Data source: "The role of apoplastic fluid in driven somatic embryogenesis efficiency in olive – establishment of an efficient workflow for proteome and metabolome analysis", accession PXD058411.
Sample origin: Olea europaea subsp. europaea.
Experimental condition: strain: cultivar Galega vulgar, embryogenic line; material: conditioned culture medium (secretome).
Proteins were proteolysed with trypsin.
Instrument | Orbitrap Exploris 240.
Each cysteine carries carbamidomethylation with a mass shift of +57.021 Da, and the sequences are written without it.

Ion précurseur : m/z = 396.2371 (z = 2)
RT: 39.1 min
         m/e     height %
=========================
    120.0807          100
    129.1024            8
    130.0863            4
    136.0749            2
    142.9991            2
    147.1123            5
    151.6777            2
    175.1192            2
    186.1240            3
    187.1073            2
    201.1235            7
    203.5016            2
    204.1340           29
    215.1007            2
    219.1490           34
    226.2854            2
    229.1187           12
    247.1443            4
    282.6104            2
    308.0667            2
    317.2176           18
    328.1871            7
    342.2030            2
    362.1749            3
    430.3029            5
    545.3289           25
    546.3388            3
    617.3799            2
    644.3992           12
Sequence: FVDLLGK (confidence 0.99)
Mods: none
Chemical formula: C38H62N8O10
Monoisotopic mass: 790.4589 Da
Precursor mass error: +1.0 ppm
Matched intensity: 93%
Backbone bonds with an ion: 6 of 6
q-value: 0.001
Cleavage: one end was not made by the enzyme
Order taken from the database: none
Annotation: imm. F (120.0807), y1-H2O (129.1024), y1-NH3 (130.0863), y1 (147.1123), y2-H2O (186.1240), y2-NH3 (187.1073), int(DL-CO) (201.1235), y2 (204.1340), int(VD) (215.1007), a2 (219.1490), int(DL) (229.1187), b2 (247.1443), y3 (317.2176), int(VDL) (328.1871), int(DLL) (342.2030), b3 (362.1749), y4 (430.3029), y5 (545.3289), y6 (644.3992)